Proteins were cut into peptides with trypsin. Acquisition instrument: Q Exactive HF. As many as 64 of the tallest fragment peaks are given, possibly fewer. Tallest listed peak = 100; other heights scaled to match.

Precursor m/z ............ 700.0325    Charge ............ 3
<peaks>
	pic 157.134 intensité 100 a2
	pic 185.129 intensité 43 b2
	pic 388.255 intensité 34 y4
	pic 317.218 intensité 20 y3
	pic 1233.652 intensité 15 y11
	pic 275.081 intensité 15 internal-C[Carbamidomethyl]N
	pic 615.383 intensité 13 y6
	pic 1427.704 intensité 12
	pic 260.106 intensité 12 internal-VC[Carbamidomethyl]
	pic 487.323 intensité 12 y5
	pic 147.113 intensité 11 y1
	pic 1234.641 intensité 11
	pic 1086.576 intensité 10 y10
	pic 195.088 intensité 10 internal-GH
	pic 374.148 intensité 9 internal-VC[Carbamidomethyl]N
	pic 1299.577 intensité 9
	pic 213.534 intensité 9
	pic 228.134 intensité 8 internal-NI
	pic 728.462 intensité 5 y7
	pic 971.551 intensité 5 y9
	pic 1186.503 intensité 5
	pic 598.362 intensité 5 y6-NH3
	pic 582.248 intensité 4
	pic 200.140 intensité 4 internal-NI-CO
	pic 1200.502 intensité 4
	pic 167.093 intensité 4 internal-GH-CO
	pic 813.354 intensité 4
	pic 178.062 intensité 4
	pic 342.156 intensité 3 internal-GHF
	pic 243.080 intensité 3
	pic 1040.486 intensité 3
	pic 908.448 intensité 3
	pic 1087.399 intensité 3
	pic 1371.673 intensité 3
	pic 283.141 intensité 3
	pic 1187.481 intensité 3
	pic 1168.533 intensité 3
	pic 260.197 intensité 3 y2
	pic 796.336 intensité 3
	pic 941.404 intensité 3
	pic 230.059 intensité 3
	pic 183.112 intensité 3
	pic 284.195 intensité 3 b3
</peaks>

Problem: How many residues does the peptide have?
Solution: The peptide has 19 residues.

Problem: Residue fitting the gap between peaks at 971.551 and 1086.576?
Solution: The gap is 115.025, which matches aspartate (D), residue mass 115.027.

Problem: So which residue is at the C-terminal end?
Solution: It is lysine (K).

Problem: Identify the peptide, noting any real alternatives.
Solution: AIVC[Carbamidomethyl]NIGHFDNEIQVAGLK
Assignment confidence: 0.99
Not ruled out: none found